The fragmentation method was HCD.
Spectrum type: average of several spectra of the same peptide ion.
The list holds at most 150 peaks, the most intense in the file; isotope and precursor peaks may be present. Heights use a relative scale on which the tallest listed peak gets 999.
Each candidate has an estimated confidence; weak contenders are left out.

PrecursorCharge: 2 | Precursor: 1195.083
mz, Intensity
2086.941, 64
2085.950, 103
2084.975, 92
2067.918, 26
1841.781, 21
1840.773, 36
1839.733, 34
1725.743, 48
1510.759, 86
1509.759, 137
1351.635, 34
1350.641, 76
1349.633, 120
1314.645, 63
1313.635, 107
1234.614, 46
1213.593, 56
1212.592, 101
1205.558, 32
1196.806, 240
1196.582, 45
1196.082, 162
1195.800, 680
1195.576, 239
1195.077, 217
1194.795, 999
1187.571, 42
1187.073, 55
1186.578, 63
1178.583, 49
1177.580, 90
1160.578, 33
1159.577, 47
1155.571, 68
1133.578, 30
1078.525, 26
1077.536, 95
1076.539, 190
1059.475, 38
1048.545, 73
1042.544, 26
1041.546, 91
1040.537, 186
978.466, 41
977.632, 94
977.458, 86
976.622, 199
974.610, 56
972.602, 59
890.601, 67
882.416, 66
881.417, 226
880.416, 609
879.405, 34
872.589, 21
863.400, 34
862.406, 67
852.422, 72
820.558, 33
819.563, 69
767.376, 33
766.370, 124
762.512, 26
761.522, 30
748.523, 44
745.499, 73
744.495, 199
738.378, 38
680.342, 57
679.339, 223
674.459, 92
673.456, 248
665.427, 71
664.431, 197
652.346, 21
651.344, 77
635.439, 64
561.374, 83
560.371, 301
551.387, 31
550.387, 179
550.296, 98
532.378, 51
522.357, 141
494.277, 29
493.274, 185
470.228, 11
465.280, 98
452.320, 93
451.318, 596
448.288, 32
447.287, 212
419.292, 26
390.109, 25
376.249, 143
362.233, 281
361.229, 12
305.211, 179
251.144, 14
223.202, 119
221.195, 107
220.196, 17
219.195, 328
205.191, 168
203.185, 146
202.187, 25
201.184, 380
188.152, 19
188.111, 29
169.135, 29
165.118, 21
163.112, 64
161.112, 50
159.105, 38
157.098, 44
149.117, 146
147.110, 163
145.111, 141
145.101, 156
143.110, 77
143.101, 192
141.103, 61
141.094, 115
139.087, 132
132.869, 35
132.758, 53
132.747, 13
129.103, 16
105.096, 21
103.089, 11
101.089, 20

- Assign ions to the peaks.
  451.318 (y1+ +K[+304.2054]), 550.387 (y2+ +V), 664.431 (y3+ +N), 1040.537 (y6+ +TC[+57.0215]D), 1155.571 (y7+ +N[+0.9840]), 1212.592 (y8+ +G), 1313.635 (y9+ +T), 1509.759 (y11+ +PV), 362.233 (b1+ +[+304.2054]-G), 493.274 (b2+ +M), 550.296 (b3+ +G), 679.339 (b4+ +E), 766.370 (b5+ +S), 880.416 (b6+ +N), 977.458 (b7+ +P), 1076.539 (b8+ +V), 1177.580 (b9+ +T), 1234.614 (b10+ +G), 1349.633 (b11+ +N[+0.9840]), 1725.743 (b14+ +TC[+57.0215]D), 532.378 (y2-H2O+), 862.406 (b6-H2O+), 1159.577 (b9-H2O+), 465.280 (a2+), 651.344 (a4+), 738.378 (a5+), 852.422 (a6+), 1048.545 (a8+), 1186.578 (p-NH3++), 1195.077 (p++), 390.109 (C[+57.0215]DN internal), 470.228 (PVTGN[+0.9840] internal), 305.211 (tag ion), 452.320 (y1+ 13C), 494.277 (b2+ 13C), 551.387 (y2+ 13C), 652.346 (a4+ 13C), 665.427 (y3+ 13C), 680.342 (b4+ 13C), 767.376 (b5+ 13C), 863.400 (b6-H2O+ 13C), 881.417 (b6+ 13C), 882.416 (b6+ 13C2), 978.466 (b7+ 13C), 1041.546 (y6+ 13C), 1042.544 (y6+ 13C2), 1077.536 (b8+ 13C), 1078.525 (b8+ 13C2), 1160.578 (b9-H2O+ 13C), 1178.583 (b9+ 13C), 1187.073 (p-NH3++ 13C), 1187.571 (p-NH3++ 13C2), 1195.576 (p++ 13C), 1196.082 (p++ 13C2), 1196.582 (p++ 13C3), 1213.593 (y8+ 13C), 1314.645 (y9+ 13C), 1350.641 (b11+ 13C), 1351.635 (b11+ 13C2), 1510.759 (y11+ 13C)

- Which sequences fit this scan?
  [+304.2054]-GMGESNPVTGN[+0.9840]TC[+57.0215]DNVK[+304.2054] (prob. 99%)